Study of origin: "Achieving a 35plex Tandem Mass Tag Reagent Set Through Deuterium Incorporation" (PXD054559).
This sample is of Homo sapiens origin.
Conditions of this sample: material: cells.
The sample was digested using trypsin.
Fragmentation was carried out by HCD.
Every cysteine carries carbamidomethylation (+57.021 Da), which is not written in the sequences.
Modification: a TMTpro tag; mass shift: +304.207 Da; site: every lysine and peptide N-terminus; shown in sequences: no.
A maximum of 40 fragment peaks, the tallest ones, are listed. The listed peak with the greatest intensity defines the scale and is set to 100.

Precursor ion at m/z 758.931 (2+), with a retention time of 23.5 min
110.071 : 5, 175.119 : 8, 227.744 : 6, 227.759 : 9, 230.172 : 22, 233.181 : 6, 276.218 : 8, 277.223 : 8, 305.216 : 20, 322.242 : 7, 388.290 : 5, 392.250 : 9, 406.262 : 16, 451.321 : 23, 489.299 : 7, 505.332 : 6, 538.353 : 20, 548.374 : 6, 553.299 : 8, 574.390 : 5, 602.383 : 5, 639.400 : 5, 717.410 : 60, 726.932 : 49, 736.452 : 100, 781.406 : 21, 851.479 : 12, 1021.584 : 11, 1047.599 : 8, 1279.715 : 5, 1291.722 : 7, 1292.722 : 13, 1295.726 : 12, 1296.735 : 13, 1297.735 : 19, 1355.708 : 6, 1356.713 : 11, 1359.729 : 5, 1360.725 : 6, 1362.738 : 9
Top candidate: TM[Oxidation]IDPTSK, probability 0.99
Mods: oxidation on M2
Theoretical neutral mass: 1515.8464 Da
Matched intensity: 61%
Bond coverage: 7 of 7
Protein: Beta-parvin (PARVB, Q9HBI1)
Position in protein: 74-81
Observed mass: 1515.847 Da
Matched peaks: 305.216 [tag ion], 406.262 [b1], 451.321 [y1], 489.299 [b2-CH4SO], 538.353 [y2], 553.299 [b2], 602.383 [b3-CH4SO], 639.400 [y3], 717.410 [b4-CH4SO], 726.932 [precursor-CH4SO++], 736.452 [y4], 781.406 [b4], 851.479 [y5], 1047.599 [y7-CH4SO]